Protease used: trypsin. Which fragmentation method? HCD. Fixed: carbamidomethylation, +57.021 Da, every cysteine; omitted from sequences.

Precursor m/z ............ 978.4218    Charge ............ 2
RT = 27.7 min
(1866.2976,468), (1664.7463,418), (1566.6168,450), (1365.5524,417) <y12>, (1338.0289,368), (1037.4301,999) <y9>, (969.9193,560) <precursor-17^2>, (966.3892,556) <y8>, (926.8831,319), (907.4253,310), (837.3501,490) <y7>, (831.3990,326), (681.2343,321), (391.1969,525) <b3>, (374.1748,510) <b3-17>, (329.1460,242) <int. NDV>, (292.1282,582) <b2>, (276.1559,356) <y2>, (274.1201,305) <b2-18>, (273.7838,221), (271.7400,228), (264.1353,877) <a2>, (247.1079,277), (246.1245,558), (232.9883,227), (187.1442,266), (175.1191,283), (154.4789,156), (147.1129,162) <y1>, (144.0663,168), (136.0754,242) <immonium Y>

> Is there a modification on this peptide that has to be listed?
No reportable modification.

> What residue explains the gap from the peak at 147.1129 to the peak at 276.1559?
Gap of 129.0430 observed, consistent with residue mass 129.0426 for glutamate (E).

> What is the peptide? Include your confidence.
QYVAENDVAETTEDDEK
Reliability: 99%

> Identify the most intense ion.
The ion observed at m/z 1037.4301 is y9. It represents the last 9 residues (AETTEDDEK), charge 1+.